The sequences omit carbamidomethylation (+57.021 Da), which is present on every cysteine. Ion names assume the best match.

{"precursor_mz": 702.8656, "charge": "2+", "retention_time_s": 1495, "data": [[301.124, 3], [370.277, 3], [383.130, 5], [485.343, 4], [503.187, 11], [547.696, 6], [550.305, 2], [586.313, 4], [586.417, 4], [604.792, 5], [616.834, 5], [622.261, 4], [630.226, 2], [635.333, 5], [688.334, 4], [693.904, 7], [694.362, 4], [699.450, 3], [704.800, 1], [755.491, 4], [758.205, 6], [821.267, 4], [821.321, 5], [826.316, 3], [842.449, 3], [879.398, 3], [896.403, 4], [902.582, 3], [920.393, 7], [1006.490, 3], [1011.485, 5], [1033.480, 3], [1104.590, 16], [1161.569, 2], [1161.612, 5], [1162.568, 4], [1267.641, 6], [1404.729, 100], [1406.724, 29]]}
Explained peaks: 485.343 = y4 | 755.491 = y7 +GNV | 1104.590 = y10 +SDF | 301.124 = b2 +HY | 503.187 = b4 +SD | 821.321 = b7 +FGN | 920.393 = b8 +V | 1033.480 = b9 +L | 1161.569 = b10 +K | 694.362 = parent-NH3++ | 1404.729 = parent
Interpretation: HYSDFGNVLKPK
ID confidence: 99%
Chemical formula: C65H97N17O18
Error: -2.2 ppm
Intensity explained: 53%
Source protein: TonB-dependent outer membrane receptor (CCNA_01034, A0A0H3C8G9)
Location: 741-752
Species: Caulobacter vibrioides
Measured neutral mass: 1403.717 Da
Cleavage: one end was not made by the enzyme
Order not shown by the fragments: H1-Y2, S3-D4, G6-N7, P11-K12

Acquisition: organism=Caulobacter vibrioides NA1000. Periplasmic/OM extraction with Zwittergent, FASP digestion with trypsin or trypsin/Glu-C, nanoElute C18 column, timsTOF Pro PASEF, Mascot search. Conditions of this sample: strain: NA1000; medium: PYE. Protease for the digest: trypsin. What were the spectra measured on? timsTOF Pro.